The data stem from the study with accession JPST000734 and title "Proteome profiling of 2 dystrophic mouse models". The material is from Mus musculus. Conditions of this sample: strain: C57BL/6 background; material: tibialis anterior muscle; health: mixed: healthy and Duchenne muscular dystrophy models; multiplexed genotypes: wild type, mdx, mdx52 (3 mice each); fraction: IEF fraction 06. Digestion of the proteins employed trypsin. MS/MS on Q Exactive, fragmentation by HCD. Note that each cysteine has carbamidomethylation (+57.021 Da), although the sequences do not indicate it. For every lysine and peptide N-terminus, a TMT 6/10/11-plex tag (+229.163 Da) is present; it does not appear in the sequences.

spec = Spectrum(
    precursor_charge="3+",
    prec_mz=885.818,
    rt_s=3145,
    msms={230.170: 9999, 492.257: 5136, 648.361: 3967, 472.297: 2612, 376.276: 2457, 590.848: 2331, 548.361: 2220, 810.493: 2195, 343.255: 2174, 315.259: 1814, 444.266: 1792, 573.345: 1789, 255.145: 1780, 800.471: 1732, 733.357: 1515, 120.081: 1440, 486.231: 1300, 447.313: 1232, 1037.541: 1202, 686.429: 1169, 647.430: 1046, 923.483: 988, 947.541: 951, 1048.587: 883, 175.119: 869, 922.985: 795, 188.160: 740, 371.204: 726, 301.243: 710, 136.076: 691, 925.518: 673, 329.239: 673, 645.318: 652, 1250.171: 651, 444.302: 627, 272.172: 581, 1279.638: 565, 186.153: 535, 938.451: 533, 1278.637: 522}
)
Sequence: IETLNFTPVDDRVDYVTAK selected as M+1 (90%)
Modifications: only the fixed ones | Formula: C114[13C]8H194N26[15N]2O37 | Matched intensity: 71% | Backbone bonds with an ion: 15 of 18 | Protein: Nebulin (Neb, A0A571BF58) | Order not shown by the fragments: P8-D10, R12-V13
Annotated peaks:
mz,ion
376.276,y(1) +K
447.313,y(2) +A
548.361,y(3) +T
647.430,y(4) +V
810.493,y(5) +Y
925.518,y(6) +D
590.848,y(8)++ +RV
648.361,y(9)++ +D
343.255,b(1) +I
472.297,b(2) +E
573.345,b(3) +T
686.429,b(4) +L
800.471,b(5) +N
947.541,b(6) +F
1048.587,b(7) +T
922.985,b(14)++
315.259,a(1)
444.302,a(2)
371.204,int DRV
486.231,int VDDR
120.081,imm(F)
136.076,imm(Y)
230.170,intact tag
923.483,b(14)++ M+1